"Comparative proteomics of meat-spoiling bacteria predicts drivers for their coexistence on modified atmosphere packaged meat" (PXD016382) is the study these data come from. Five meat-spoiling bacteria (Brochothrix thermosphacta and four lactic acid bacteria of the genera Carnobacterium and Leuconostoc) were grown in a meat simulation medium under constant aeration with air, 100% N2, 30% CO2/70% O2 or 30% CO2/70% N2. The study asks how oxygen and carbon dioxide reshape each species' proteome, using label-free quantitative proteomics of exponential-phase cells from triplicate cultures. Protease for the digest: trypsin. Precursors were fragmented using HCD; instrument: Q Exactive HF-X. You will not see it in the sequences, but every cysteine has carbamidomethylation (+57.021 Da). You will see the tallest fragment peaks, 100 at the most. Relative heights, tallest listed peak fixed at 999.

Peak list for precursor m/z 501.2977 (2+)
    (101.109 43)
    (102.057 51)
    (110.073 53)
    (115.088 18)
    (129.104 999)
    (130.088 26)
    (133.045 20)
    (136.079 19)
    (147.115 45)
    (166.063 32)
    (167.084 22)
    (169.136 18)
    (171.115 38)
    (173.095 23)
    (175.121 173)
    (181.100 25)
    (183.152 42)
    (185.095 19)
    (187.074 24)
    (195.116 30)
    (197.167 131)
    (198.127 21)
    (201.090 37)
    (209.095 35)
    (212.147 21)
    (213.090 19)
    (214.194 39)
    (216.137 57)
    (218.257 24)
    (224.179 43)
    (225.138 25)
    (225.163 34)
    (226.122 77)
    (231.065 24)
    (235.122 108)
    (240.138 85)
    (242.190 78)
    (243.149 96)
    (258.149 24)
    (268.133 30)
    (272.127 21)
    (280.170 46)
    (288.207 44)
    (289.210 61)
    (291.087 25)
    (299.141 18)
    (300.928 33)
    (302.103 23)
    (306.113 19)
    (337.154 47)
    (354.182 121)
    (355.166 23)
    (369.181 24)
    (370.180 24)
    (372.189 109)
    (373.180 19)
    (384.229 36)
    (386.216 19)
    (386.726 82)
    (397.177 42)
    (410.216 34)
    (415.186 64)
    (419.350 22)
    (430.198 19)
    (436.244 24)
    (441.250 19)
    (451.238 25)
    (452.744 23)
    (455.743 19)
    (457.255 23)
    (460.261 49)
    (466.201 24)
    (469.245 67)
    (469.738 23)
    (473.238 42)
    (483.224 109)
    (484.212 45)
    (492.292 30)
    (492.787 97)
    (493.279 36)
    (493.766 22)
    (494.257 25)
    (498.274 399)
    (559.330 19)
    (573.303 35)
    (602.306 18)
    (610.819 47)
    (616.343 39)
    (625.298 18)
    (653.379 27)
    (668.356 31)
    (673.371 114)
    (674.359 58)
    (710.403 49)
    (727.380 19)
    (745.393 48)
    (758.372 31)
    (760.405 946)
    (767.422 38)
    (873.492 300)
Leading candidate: KISGGVGVER
Match probability: 65%
Competing matches: KLSGGVGVER (prob. 30%)
Mass alone cannot separate the I and L versions.
Marked peaks (first sequence): 101.109 a1+; 102.057 imm E; 175.121 y1+; 214.194 a2+; 224.179 b2-H2O+; 225.163 b2-NH3+; 240.138 ISG-H2O internal; 242.190 b2+; 258.149 ISG internal; 280.170 y5++; 372.189 y8-NH3++; 460.261 y4+; 492.292 precursor-H2O++; 492.787 precursor-NH3++; 559.330 y5+; 673.371 y7+; 760.405 y8+; 873.492 y9+